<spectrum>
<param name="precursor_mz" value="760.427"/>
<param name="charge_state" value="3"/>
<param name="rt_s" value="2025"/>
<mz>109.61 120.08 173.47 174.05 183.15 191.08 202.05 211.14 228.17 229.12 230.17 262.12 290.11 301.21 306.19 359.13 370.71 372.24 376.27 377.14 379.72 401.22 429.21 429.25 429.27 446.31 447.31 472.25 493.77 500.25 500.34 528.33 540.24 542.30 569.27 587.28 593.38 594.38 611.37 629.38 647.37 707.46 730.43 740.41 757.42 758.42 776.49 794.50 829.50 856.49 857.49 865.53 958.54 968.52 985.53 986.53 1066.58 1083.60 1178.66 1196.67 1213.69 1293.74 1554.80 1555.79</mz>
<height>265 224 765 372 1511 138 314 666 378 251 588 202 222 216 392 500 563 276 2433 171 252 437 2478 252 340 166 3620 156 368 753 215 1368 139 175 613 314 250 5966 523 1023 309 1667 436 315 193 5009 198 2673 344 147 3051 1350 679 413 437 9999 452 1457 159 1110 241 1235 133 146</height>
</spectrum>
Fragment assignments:
F immonium 120.08
internal PI-CO 183.15
internal PI 211.14
internal EV 229.12
cleaved tag 230.17
internal W(+31.99)A-CO 262.12
internal W(+31.99)A 290.11
b1 301.21
internal W(+31.99)AS-H2O 359.13
b2 372.24
y1 376.27
internal W(+31.99)AS 377.14
internal PIW(+31.99) 429.21
b3 429.27
y2 447.31
internal PIW(+31.99)A 500.25
a4 500.34
b4 528.33
internal PIW(+31.99)AS 587.28
y3 594.38
b5-H2O 611.37
b5 629.38
y9++ 647.37
y4 707.46
a6 730.43
b6-H2O 740.41
b6 758.42
y5-H2O 776.49
y5 794.50
a7 829.50
b7 857.49
y6 865.53
a8 958.54
b8-H2O 968.52
b8 986.53
y7-NH3 1066.58
b10-H2O 1178.66
b10 1196.67
y9 1293.74
b13-H2O 1554.80
b13-H2O 13C 1555.79
Sequence: (+229.16)-AAGVTEVEPIW(+31.99)ASLFAK(+229.16)
Confidence: good
Modifications: a TMT 6/10/11-plex tag on the N-terminus, dioxidation on W11 and a TMT 6/10/11-plex tag on K17 | Monoisotopic mass: 2278.2615 Da | Matched intensity: 86% | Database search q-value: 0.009 | Organism: Chaetomium thermophilum | Measured neutral mass: 2278.259 Da

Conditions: Sample source (organism): Thermochaetoides thermophila. Sample conditions: strain: CGMCC 3.17990; material: mycelium; medium: CCM medium; time: 3 days growth; temperature: 30, 50 and 55 °C mixed in one TMT set; fraction: 16. Protease: trypsin. Setup: Q Exactive Plus, HCD.